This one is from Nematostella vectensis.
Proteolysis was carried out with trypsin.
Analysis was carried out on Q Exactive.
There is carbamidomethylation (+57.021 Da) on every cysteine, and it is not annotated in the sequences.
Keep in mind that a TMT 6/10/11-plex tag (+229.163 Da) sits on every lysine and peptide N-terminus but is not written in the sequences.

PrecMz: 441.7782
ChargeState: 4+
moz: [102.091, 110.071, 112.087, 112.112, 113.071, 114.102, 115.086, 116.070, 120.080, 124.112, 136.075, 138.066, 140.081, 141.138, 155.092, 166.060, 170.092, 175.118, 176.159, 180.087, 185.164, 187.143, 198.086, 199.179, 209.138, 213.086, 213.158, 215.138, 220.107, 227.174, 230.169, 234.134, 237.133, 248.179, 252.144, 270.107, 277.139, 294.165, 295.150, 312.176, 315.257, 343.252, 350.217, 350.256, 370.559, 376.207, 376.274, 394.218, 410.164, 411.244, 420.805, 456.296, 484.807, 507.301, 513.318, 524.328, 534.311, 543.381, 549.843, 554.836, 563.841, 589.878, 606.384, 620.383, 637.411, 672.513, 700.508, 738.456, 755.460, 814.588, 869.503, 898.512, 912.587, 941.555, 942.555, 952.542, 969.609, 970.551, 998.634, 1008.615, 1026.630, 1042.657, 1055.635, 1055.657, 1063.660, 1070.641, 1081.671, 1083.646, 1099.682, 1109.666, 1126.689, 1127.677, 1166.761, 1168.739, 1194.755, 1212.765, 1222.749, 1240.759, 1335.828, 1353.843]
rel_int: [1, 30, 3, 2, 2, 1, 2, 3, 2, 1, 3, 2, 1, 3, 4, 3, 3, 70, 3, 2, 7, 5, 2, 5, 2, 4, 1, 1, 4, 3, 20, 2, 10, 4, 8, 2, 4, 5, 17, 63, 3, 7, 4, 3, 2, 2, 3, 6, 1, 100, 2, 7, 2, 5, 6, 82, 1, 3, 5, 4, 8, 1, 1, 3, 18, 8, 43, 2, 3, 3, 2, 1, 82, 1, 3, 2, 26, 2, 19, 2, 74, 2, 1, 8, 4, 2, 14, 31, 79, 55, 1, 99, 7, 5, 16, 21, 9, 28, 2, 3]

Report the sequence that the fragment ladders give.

The precursor at m/z 441.7782 with charge 4+ has a neutral mass of 1763.084 Da.

y fragments, read from the C-terminus, starting with one water and one proton (19.018):
y1 175.118: +156.100 = R
y2 312.176: +137.058 = H
y3 411.244: +99.068 = V
y4 524.328: +113.084 = L/I
y5 637.411: +113.083 = L/I
y6 738.456: +101.045 = T
How far from the last y ion to MH+? 1025.63 = an open gap

b series, N-terminal residue first, counted from a proton (1.007):
b1 343.252: +342.245 = L/I with the terminal +229.16
b2 700.508: +357.256 = K(+229.16)
b4 912.587: +212.079 = perhaps D + P (order unknown)
b5 969.609: +57.022 = G
b6 1026.630: +57.021 = G
b7 1127.677: +101.047 = T
b8 1240.759: +113.082 = L/I
b9 1353.843: +113.084 = L/I
From the last b ion up to MH+ less water: 392.24 = an open gap

From these steps alone: LK<212.079>GGTLLVHR. Leu and Ile weigh the same, so both are written L.

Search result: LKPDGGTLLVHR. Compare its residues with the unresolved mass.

212.079: PD, 212.080 by calculation
The peptide's calculated mass is 1763.082 Da.

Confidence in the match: firm, 99%
Matched peaks:
ion	m/z
y1+	175.12
y2+	312.18
y3+	411.24
y4+	524.33
y5+	637.41
y6+	738.46
b1+	343.25
b2+	700.51
b4+	912.59
b5+	969.61
b6+	1026.63
b7+	1127.68
b8+	1240.76
b9+	1353.84
y2-H2O+	294.17
y2-NH3+	295.15
y3-NH3+	394.22
y4-NH3+	507.30
y5-NH3+	620.38
b6-H2O+	1008.62
b7-H2O+	1109.67
b8-H2O+	1222.75
b9-H2O+	1335.83
a1+	315.26
a2+	672.51
a6+	998.63
a7+	1099.68
a8+	1212.77
int(LV-CO)	185.16
int(TL-CO)	187.14
int(LL-CO)	199.18
int(VH-CO)	209.14
int(PD)	213.09
int(LV)	213.16
int(TL)	215.14
int(LL)	227.17
int(VH)	237.13
int(PDG)	270.11
int(LVH)	350.22
imm(H)	110.07
imm(R-NH3)	112.09
intact tag	230.17